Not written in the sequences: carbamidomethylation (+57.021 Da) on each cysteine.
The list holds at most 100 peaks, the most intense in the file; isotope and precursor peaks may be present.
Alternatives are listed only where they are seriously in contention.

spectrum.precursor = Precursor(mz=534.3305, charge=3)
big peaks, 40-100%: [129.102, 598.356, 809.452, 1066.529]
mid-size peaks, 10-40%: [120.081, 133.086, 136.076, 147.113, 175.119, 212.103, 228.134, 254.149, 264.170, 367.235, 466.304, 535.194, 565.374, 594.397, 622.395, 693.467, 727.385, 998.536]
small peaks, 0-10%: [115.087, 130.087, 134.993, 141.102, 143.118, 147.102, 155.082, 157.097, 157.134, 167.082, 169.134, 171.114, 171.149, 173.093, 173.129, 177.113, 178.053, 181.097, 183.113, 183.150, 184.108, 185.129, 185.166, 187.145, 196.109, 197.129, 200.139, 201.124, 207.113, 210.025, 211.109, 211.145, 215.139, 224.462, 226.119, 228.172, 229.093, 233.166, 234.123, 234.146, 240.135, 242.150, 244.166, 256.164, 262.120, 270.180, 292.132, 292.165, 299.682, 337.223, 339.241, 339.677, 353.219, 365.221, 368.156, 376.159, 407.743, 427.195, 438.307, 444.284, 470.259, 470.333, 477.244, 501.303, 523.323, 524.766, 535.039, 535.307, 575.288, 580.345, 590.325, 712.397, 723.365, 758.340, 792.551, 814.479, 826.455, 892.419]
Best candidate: VKPVGIVVPNPGPLSK
Certainty: 99%
Other contenders: -
Modifications: none | Precursor mass error: -1.0 ppm | Backbone bonds with an ion: 10 of 15 | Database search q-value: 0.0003 | Organism: Saccharomyces cerevisiae | Measured neutral mass: 1599.970 Da | Stretches of unproven order: V1-K2, P3-I6, P13-L14
Assignments: 129.102 = y1-H2O, 130.087 = y1-NH3, 147.113 = y1, 211.145 = b2-NH3, 228.172 = b2, 234.146 = y2, 242.150 = y5-H2O^2, 254.149 = int PVG, 270.180 = int VGI, 299.682 = y6^2, 365.221 = int PGPL, 367.235 = int PVGI, 444.284 = y4, 466.304 = int PVGIV, 501.303 = y5, 565.374 = int PVGIVV, 580.345 = y6-H2O, 594.397 = b6, 598.356 = y6, 693.467 = b7, 712.397 = y7, 809.452 = y8

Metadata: Organisms in this study: Chlamydomonas reinhardtii and Saccharomyces cerevisiae. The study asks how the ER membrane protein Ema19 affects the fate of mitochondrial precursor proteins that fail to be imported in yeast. Sample conditions: material: cell lysate; medium: full medium with 2% glucose; extract: GFP-Trap co-immunoprecipitation, on-bead tryptic digest. Proteolytic enzyme: trypsin. Instrument used: Q Exactive HF. Peaks come from MaxQuant's processed lists, in which most multiply charged fragments are given as 1+.